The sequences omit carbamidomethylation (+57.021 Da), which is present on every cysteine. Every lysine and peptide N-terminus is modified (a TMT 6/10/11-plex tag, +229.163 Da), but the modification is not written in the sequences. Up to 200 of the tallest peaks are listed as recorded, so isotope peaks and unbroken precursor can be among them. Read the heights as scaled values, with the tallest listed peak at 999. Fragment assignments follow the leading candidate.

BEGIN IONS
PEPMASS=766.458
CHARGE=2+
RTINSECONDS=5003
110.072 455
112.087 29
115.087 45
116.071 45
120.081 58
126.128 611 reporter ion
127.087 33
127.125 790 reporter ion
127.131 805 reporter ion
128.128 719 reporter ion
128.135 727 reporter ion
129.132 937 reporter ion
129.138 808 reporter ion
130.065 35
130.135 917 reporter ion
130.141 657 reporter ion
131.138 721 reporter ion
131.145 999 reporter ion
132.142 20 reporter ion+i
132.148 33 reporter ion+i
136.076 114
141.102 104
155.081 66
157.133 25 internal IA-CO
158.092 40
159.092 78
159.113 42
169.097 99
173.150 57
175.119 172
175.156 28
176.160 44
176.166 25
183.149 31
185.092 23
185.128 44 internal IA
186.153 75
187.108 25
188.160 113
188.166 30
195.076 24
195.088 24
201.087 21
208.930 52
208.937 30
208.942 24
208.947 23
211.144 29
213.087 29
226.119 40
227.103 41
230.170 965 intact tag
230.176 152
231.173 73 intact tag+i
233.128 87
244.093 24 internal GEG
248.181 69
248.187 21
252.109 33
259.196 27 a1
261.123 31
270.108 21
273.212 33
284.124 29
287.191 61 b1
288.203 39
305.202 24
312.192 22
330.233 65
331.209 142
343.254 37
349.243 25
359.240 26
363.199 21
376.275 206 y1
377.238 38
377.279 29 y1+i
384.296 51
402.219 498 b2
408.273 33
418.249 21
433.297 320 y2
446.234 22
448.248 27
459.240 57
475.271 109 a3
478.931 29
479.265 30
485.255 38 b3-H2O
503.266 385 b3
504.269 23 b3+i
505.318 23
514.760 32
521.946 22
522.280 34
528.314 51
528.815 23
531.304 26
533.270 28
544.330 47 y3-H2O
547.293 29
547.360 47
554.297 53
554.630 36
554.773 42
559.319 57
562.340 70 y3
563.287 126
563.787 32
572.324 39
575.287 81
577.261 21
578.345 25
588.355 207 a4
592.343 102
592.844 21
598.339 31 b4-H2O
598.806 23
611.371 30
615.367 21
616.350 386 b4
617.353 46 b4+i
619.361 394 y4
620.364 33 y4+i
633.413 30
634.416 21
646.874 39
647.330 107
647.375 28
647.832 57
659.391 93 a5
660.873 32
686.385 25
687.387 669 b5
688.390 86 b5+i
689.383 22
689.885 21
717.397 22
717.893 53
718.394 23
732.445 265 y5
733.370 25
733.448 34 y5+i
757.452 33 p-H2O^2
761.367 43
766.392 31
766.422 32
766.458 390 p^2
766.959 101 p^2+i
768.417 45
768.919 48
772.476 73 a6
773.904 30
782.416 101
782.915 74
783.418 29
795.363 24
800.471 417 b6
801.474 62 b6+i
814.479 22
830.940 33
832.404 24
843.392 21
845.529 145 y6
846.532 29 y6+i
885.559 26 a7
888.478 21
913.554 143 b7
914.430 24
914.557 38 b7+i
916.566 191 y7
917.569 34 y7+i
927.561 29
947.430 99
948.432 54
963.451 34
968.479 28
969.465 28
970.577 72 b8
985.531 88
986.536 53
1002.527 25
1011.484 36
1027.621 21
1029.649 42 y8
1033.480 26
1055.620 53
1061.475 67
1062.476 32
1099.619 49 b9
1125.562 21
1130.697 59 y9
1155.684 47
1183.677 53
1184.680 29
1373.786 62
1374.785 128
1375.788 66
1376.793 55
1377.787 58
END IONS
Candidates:
1. GDTIALLGEGK: 99%
Molecular formula: C62[13C]8H120N14[15N]2O21; Calculated mass: 1530.9023 Da; Matched intensity: 70%; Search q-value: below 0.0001

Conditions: Material from Homo sapiens was analysed. Recorded for this sample: run type: fraction series; material: cells; fraction: 4. Protease for the digest: trypsin. These are HCD spectra acquired on Q Exactive HF.